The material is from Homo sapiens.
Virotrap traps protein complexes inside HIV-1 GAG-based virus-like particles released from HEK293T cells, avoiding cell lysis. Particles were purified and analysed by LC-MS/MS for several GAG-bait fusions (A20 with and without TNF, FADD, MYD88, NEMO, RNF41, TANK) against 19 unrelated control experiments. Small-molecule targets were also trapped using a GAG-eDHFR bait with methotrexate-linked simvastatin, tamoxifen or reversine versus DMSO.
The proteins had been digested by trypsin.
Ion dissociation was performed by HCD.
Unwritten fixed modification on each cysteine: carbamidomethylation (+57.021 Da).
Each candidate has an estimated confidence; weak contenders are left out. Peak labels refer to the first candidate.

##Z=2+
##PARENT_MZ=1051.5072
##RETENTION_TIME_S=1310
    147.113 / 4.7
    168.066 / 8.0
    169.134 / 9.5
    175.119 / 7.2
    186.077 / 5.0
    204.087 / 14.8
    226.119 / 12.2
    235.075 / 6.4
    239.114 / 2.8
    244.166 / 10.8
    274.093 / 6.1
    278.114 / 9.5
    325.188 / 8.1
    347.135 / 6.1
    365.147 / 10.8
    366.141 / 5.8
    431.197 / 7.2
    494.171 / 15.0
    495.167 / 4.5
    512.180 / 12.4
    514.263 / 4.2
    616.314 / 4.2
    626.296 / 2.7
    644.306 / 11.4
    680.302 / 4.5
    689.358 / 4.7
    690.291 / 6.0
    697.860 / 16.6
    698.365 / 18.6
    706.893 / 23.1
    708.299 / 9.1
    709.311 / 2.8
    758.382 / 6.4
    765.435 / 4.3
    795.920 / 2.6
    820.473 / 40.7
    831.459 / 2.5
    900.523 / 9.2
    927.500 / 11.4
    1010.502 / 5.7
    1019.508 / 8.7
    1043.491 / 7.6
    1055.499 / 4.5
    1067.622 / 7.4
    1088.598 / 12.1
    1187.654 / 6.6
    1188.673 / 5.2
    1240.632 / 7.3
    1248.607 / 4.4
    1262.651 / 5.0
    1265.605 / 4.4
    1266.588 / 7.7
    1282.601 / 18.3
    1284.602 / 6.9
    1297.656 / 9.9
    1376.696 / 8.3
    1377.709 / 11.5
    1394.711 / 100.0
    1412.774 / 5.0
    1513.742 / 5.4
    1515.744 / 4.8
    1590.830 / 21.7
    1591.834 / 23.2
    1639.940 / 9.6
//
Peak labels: y1+ = 147.113; y4+ = 514.263; y6+ = 758.382; y11+ = 1240.632; y12+ = 1297.656; y13+ = 1394.711; y13++ = 697.860; y15+ = 1590.830; y15++ = 795.920; b2+ = 278.114; b3+ = 365.147; b4+ = 512.180; b6+ = 708.299; y13-H2O+ = 1376.696; b3-H2O+ = 347.135; b4-H2O+ = 494.171; b6-CH4SO+ = 644.306; b6-H2O+ = 690.291; precursor-CH4SO++ = 1019.508; internal SM(+15.99) = 235.075; internal TH = 239.114; internal SM(+15.99)PV = 431.197; y13++ 13C = 698.365; y13-H2O+ 13C = 1377.709; y15+ 13C = 1591.834
Hits:
1) YNSM(+15.99)PVPGPNGTILMETHK - 0.99
Calculated mass: 2100.9972 Da; Backbone bonds with an ion: 9 of 18; Source protein: High affinity copper uptake protein 1 (SLC31A1, O15431); Taxon: Homo sapiens